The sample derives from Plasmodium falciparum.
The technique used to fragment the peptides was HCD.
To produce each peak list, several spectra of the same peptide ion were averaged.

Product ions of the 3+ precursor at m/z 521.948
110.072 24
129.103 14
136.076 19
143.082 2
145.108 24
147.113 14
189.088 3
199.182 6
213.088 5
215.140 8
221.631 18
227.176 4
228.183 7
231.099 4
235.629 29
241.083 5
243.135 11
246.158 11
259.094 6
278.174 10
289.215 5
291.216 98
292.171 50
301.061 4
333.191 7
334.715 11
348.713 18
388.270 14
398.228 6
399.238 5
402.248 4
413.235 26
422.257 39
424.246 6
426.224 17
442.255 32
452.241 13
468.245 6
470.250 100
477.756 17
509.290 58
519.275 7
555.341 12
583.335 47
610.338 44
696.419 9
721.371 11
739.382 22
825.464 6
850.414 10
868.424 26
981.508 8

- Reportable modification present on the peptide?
  Yes, record an iTRAQ 4-plex tag on the N-terminus and an iTRAQ 4-plex tag on K11.

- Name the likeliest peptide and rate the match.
  (+144.10)-STHLLEETSMK(+144.10)
Confidence in the match: 99%
Alternative assignments: none

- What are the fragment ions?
  470.250 b3; 291.216 y1; 509.290 y3; 292.171 b4(2+); 583.335 b4; 610.338 y4; 422.257 y2; 442.255 a3; 235.629 b3(2+); 413.235 b6(2+); 868.424 y6; 145.108 intact tag; 110.072 imm(H); 739.382 y5; 348.713 b5(2+); 477.756 b7(2+); 452.241 b3-H2O; 555.341 a4; 721.371 y5-H2O; 243.135 int. LE; 850.414 y6-H2O; 696.419 b5; 215.140 int. LE-CO; 981.508 y7; 519.275 b8-H2O(2+); 333.191 b2; 199.182 int. LL-CO; 825.464 b6; 259.094 int. EE; 241.083 int. EE-H2O; 213.088 int. ET-H2O; 231.099 int. ET; 227.176 int. LL; 189.088 int. TS

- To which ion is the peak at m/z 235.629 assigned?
  The signal at m/z 235.629 is annotated b3(2+): the first 3 residues (STH), charge 2+.

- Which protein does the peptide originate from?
  P-type sodium-transporting ATPase4 (ATP4, A0A143ZZK9), residues 662 to 672.

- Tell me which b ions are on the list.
  b2, b3, b4, b5, b6 and b7.